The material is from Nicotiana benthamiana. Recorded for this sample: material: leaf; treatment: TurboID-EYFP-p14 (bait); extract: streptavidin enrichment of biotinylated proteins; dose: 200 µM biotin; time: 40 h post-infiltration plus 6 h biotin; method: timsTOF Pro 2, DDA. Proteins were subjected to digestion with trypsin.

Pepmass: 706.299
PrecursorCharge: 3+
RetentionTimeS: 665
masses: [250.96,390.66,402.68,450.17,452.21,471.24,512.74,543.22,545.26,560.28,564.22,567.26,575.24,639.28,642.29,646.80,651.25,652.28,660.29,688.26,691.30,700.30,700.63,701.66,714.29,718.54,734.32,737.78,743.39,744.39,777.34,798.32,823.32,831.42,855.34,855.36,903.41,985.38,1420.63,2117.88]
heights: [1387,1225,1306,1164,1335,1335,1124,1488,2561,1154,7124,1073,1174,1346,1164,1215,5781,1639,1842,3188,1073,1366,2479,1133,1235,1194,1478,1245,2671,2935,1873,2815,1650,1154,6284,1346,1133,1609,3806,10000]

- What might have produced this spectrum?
  VKNC[Carbamidomethyl]AAVC[Carbamidomethyl]ETEGFSGGDC[Carbamidomethyl]R (prob. 0.99)

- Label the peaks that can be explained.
    450.17 y3
  564.22 y5
  651.25 y6
  798.32 y7
  855.34 y8
  543.22 y10²⁺
  743.39 b7
  903.41 b8
  452.21 b8²⁺
  567.26 b10²⁺
  660.29 b12²⁺
  777.34 b14²⁺
  390.66 y7-H2O²⁺
  700.30 p-H2O³⁺
  700.63 p-NH3³⁺

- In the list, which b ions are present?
  b7, b8, b10, b12 and b14.

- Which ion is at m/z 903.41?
  The peak at m/z 903.41 comes from b8, that is, the first 8 residues (VKNCAAVC), charge 1+.